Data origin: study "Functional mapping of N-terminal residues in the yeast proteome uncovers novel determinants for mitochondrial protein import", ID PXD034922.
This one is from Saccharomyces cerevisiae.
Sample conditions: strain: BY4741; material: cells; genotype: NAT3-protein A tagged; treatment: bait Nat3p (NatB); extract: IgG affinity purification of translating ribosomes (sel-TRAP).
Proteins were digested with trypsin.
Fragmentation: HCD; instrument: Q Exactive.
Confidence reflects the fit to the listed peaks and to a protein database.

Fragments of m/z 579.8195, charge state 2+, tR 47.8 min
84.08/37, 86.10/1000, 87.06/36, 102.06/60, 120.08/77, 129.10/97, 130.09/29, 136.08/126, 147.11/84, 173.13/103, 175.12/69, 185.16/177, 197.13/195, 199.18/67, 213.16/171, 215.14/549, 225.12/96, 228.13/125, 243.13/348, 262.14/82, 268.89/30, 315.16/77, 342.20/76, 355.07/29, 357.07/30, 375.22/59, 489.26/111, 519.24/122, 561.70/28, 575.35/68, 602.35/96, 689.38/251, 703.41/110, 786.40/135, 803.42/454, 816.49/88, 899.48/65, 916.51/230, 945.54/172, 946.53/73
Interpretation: ELINSLNLDK
Conf.: confident
Modifications: none; Elemental formula: C50H87N13O18; Share of listed intensity explained: 69%; Backbone bonds with an ion: 8 of 9; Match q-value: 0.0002; From protein: RNA cytidine acetyltransferase (KRE33, P53914); Species: Saccharomyces cerevisiae; Measured neutral mass: 1157.624 Da
Fragment assignments: Imm-K-17 = 84.08; Imm-L/I = 86.10; Imm-N = 87.06; a1 = 102.06; y1-18 = 129.10; y1-17 = 130.09; y1 = 147.11; a2 = 215.14; b2-18 = 225.12; int IN = 228.13; b2 = 243.13; y2 = 262.14; int INS = 315.16; y3 = 375.22; y4 = 489.26; y5 = 602.35; y6 = 689.38; y7-17 = 786.40; y7 = 803.42; y8-17 = 899.48; y8 = 916.51